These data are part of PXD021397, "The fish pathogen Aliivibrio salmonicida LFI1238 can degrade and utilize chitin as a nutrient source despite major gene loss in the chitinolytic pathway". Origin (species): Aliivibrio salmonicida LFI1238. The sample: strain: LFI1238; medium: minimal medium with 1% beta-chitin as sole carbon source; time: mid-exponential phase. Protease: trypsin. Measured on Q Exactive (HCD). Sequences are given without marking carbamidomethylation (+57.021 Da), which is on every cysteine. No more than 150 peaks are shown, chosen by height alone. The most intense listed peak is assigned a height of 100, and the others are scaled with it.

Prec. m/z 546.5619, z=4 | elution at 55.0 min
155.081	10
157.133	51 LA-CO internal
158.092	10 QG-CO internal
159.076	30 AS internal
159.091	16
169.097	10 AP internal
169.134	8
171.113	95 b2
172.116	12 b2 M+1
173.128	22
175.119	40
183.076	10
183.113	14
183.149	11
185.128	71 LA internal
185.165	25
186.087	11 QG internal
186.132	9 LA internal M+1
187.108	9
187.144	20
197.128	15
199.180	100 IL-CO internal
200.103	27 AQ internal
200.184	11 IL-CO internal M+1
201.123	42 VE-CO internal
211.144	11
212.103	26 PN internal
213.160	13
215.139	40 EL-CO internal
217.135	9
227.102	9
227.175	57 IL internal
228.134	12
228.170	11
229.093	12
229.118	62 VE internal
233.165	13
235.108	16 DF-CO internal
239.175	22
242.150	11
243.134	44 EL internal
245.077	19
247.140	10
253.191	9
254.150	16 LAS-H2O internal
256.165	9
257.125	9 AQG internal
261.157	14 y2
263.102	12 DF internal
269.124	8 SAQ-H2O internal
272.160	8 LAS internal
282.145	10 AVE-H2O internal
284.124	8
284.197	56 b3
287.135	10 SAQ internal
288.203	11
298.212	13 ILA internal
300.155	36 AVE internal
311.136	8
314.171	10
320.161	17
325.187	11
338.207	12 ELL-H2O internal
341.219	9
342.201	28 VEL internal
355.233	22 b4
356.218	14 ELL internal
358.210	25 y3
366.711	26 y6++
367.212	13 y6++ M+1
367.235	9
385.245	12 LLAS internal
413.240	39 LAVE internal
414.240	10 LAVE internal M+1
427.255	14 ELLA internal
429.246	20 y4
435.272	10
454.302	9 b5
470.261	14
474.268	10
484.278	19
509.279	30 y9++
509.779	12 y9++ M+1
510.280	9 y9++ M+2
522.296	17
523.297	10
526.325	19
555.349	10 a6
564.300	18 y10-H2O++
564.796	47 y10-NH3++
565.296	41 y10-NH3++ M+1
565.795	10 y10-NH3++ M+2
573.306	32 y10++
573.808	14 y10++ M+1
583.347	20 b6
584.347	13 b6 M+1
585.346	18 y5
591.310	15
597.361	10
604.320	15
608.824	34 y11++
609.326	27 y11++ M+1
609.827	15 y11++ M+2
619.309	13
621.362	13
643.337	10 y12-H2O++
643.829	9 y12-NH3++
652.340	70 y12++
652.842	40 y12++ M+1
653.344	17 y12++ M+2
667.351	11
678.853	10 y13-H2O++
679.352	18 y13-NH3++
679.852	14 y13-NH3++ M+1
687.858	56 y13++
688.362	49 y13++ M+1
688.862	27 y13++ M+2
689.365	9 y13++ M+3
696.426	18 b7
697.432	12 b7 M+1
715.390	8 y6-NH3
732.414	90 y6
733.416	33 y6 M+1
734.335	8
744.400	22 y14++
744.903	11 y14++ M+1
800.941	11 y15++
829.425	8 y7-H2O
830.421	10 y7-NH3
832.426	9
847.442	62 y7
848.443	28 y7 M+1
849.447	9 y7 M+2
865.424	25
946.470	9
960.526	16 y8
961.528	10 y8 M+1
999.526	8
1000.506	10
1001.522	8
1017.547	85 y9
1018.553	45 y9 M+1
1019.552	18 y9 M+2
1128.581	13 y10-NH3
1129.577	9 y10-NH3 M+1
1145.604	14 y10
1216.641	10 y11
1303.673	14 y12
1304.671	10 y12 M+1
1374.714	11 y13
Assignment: GILAVELLASAQGLDFRAPNK
Confidence: 99%
Chemical formula: C98H163N27O29; Calculated mass: 2182.2110 Da; Precursor mass error: +3.4 ppm; Intensity explained: 77%; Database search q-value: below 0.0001; Order not shown by the fragments: G1-I2, N20-K21